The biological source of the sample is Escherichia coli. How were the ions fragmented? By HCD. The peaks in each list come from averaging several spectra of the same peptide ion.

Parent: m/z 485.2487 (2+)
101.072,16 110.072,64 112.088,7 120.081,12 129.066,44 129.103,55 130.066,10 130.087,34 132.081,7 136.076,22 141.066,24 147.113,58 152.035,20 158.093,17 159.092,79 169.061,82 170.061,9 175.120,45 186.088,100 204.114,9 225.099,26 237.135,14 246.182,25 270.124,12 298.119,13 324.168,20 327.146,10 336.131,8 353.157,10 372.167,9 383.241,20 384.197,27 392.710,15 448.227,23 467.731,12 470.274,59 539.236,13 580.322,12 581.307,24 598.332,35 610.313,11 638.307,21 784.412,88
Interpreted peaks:
147.113: y1
246.182: y2
383.241: y3
470.274: y4
598.332: y5
784.412: y6
392.710: y6^2+
186.088: b2
372.167: b3
129.103: y1-18
130.087: y1-17
580.322: y5-18
581.307: y5-17
384.197: y6-17^2+
448.227: y7-17^2+
169.061: b2-17
158.093: a2
225.099: internal SH
237.135: internal HV
324.168: internal SHV
353.157: internal QSH
539.236: internal WQSH
101.072: immonium Q
110.072: immonium H
159.092: immonium W
170.061: b2-17 isotope
Best candidate: GQWQSHVK (99%)
PTMs: none; Molecular formula: C43H64N14O12; Theoretical neutral mass: 968.4828 Da; Matched intensity: 76%